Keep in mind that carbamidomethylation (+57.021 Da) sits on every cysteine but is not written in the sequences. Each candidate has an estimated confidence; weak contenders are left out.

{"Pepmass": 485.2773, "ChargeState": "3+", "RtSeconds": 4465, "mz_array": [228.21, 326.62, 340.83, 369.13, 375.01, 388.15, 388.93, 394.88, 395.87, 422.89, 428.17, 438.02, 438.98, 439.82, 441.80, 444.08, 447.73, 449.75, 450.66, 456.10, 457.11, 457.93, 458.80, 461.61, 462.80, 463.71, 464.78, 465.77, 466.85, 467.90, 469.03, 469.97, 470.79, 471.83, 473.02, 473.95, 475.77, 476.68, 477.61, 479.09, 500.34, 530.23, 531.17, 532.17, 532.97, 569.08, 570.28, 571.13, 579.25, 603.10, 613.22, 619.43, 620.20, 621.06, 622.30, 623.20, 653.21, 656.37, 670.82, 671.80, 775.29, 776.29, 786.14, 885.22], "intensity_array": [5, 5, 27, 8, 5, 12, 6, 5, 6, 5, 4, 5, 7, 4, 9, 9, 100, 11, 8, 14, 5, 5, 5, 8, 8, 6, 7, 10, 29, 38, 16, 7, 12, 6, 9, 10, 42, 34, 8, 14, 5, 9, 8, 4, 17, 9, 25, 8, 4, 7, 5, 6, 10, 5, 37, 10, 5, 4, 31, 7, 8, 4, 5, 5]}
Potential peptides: {"LPAIVEYVLSGHR": "secure, 99%"}
Chemical formula: C67H108N18O18
Error: +0.8 ppm
Bonds covered: 6 of 12
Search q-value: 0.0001
Neutral mass: 1452.810 Da
Residues the ladder does not order: A3-I4, V5-V8, G11-R13
Peak annotations: 369.13 -> y3; 447.73 -> y12^3; 456.10 -> y4; 457.11 -> y4 iso1; 530.23 -> y9^2; 569.08 -> y5; 622.30 -> y11^2; 670.82 -> y12^2

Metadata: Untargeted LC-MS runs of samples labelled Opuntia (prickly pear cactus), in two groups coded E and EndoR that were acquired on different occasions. The enzyme used for digestion was trypsin. Ion dissociation was performed by CID. The fragment scans are low resolution (about ±0.5 m/z).